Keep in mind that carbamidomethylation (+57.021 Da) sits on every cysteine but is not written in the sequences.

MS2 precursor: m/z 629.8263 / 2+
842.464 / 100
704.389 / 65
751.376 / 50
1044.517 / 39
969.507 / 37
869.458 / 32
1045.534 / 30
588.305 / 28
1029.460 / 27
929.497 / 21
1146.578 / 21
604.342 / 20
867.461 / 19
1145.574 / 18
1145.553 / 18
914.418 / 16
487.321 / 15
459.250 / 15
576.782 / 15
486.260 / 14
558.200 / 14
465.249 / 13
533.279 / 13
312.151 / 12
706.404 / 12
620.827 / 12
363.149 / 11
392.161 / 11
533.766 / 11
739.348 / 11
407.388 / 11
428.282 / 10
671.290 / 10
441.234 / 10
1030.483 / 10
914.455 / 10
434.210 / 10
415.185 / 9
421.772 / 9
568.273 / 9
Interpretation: ITDSPEEIVQK
Confidence in the match: 99%
Competing matches: none found
Modifications: none
Molecular formula: C54H91N13O21
Theoretical neutral mass: 1257.6452 Da
Matched intensity: 31%
Species: Homo sapiens
Order taken from the database: P5-E7, I8-K11
Peaks accounted for:
842.464,y7
1044.517,y9
929.497,y8
1146.578,y10 isotope
1145.574,y10
487.321,y4
465.249,y8²⁺
312.151,b3-H2O
620.827,prec-H2O²⁺

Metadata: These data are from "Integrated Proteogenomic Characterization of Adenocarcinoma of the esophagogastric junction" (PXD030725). organism=Homo sapiens. Conditions of this sample: material: esophagogastric junction tissue. Digested with trypsin. Tandem mass spectra were obtained on autoflex.